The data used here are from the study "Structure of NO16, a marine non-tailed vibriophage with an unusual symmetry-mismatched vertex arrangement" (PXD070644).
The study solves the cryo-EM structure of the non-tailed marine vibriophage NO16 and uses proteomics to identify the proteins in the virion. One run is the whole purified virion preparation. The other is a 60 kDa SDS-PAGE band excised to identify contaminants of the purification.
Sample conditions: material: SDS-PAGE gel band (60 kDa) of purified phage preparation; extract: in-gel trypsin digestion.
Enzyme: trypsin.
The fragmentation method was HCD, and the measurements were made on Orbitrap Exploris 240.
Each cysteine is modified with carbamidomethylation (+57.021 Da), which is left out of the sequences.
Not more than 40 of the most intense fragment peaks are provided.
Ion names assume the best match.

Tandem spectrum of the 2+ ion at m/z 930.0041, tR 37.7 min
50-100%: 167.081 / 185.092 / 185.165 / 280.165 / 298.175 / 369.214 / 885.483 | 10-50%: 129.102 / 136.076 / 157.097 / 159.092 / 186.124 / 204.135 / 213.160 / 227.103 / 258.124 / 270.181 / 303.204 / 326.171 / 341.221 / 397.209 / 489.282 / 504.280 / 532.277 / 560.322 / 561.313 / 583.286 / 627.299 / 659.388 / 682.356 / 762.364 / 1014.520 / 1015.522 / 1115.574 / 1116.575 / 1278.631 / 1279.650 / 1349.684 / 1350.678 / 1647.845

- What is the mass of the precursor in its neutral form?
  Mass (neutral) 1857.994 Da, computed as (m/z − 1.00728) × 2.

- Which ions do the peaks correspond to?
  204.135 y2
303.204 y3
489.282 y4
560.322 y5
659.388 y6
885.483 y8
1014.520 y9
1115.574 y10
1278.631 y11
1349.684 y12
213.160 b2
129.102 y1-H2O
186.124 y2-H2O
185.165 a2
280.165 IPS-H2O internal
298.175 IPS internal
326.171 PEV internal
369.214 PSIA internal
397.209 PEVA internal
532.277 PSIAY internal
583.286 PEVAW internal
682.356 PEVAWV internal
136.076 immonium Y
159.092 immonium W
1116.575 y10 M+1
1350.678 y12 M+1

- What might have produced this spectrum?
  VIPSIAYTEPEVAWVGK
Chance of being right: 0.99